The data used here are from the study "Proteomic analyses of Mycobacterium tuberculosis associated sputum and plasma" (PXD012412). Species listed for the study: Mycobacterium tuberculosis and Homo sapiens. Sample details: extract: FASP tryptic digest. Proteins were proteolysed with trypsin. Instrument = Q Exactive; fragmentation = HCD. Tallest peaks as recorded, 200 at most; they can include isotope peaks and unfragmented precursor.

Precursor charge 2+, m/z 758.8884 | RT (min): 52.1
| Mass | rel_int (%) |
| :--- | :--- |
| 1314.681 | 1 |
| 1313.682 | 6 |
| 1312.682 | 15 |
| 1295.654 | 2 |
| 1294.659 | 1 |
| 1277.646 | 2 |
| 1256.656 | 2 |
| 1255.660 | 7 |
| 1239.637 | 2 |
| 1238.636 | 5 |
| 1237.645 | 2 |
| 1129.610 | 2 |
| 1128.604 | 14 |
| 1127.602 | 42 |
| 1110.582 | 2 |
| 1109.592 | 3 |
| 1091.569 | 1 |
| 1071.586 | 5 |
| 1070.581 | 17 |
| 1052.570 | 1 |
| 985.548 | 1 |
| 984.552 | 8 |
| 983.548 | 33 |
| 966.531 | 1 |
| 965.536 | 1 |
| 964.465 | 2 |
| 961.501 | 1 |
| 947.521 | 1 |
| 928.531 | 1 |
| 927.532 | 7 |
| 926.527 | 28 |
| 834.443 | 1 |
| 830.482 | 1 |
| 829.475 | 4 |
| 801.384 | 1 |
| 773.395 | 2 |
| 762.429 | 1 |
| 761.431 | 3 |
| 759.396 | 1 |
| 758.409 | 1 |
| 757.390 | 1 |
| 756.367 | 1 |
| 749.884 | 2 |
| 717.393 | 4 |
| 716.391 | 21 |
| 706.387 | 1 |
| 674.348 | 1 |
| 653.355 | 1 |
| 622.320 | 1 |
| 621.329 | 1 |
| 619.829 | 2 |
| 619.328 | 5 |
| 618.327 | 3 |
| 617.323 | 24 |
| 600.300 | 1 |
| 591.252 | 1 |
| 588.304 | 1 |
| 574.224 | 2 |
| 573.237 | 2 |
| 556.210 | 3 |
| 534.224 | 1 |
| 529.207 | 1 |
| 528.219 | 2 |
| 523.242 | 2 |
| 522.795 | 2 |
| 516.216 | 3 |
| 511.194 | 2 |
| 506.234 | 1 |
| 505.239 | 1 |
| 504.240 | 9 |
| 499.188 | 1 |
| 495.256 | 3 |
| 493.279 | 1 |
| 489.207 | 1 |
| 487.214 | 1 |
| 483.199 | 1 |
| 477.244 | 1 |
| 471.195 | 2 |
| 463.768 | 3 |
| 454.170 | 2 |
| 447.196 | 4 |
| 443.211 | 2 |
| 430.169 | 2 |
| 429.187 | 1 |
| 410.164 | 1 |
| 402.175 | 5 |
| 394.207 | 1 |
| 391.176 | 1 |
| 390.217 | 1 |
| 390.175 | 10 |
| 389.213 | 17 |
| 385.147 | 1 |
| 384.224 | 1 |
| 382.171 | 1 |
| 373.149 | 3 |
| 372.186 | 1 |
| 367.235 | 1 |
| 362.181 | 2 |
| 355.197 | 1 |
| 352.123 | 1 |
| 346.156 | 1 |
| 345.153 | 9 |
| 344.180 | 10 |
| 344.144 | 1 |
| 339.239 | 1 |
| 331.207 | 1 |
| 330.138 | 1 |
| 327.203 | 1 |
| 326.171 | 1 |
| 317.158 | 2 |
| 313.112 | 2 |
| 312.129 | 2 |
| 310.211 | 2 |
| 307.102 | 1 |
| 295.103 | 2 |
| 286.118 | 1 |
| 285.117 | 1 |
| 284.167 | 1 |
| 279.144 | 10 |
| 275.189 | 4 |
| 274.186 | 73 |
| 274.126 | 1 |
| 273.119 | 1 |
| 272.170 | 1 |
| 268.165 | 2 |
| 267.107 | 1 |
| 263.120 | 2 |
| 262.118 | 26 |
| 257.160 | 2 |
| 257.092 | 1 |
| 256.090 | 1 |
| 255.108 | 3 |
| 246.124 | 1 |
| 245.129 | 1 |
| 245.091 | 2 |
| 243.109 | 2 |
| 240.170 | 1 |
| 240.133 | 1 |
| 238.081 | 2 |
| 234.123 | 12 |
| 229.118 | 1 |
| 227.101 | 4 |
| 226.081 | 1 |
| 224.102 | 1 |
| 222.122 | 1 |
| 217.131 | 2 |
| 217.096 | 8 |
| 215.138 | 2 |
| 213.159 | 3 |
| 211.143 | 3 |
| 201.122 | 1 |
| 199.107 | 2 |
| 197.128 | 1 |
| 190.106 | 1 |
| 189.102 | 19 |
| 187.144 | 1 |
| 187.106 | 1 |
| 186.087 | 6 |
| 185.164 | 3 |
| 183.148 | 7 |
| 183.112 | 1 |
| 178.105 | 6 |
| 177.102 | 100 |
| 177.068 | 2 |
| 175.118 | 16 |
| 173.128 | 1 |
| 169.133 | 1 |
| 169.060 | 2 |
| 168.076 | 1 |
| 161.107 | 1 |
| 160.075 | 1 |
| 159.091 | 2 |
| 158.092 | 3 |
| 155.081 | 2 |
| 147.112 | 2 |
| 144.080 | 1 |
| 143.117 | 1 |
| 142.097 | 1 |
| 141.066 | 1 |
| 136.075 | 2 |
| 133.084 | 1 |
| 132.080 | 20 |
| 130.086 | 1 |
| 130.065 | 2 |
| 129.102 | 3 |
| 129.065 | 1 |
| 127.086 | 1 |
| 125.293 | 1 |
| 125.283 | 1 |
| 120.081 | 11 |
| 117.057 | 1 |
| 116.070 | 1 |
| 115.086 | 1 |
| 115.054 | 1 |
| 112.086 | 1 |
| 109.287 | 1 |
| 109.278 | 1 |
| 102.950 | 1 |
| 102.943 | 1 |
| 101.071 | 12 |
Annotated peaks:
- 175.118: y1+ +R
- 274.186: y2+ +V
- 389.213: y3+ +D
- 504.240: y4+ +D
- 617.323: y5+ +L
- 716.391: y6+ +V
- 829.475: y7+ +I
- 926.527: y8+ +P
- 463.768: y8++
- 983.548: y9+ +G
- 1070.581: y10+ +S
- 1127.602: y11+ +G
- 1255.660: y12+ +Q
- 1312.682: y13+ +G
- 262.118: b2+ +[+57.0215]-FG
- 390.175: b3+ +Q
- 447.196: b4+ +G
- 534.224: b5+ +S
- 591.252: b6+ +G
- 801.384: b8+ +PI
- 158.092: y1-NH3+
- 257.160: y2-NH3+
- 372.186: y3-NH3+
- 487.214: y4-NH3+
- 600.300: y5-NH3+
- 965.536: y9-H2O+
- 966.531: y9-NH3+
- 1052.570: y10-H2O+
- 1109.592: y11-H2O+
- 1237.645: y12-H2O+
- 1238.636: y12-NH3+
- 619.328: y12-H2O++
- 1294.659: y13-H2O+
- 1295.654: y13-NH3+
- 373.149: b3-NH3+
- 429.187: b4-H2O+
- 430.169: b4-NH3+
- 516.216: b5-H2O+
- 573.237: b6-H2O+
- 574.224: b6-NH3+
- 177.102: a1+
- 234.123: a2+
- 362.181: a3+
- 506.234: a5+
- 773.395: a8+
- 749.884: parent-H2O++
- 127.086: internal GP-CO
- 155.081: internal GP
- 183.148: internal PI-CO
- 185.164: internal IV-CO
- 186.087: internal GQ
- 201.122: internal LD-CO
- 211.143: internal PI
- 213.159: internal IV
- 229.118: internal LD
- 243.109: internal GQG
- 255.108: internal QGS-H2O
- 268.165: internal GPI
- 273.119: internal QGS
- 310.211: internal PIV
- 330.138: internal GQGS
- 344.144: internal LDD
- 355.197: internal SGPI
- 367.235: internal GPIV
- 443.211: internal VLDD
- 101.071: Q immonium
- 112.086: R-NH3 immonium
- 120.081: F immonium
- 178.105: a1+ M+1
- 263.120: b2+ M+1
- 275.189: y2+ M+1
- 390.217: y3+ M+1
- 391.176: b3+ M+1
- 505.239: y4+ M+1
- 618.327: y5+ M+1
- 619.829: y12-H2O++ M+1
- 717.393: y6+ M+1
- 830.482: y7+ M+1
- 927.532: y8+ M+1
- 928.531: y8+ M+2
- 984.552: y9+ M+1
- 985.548: y9+ M+2
- 1071.586: y10+ M+1
- 1128.604: y11+ M+1
- 1129.610: y11+ M+2
- 1239.637: y12-NH3+ M+1
- 1256.656: y12+ M+1
- 1313.682: y13+ M+1
- 1314.681: y13+ M+2
Interpretation: [+57.0215]-FGQGSGPIVLDDVR
Conf.: 0.75
Neutral mass: 1515.762 Da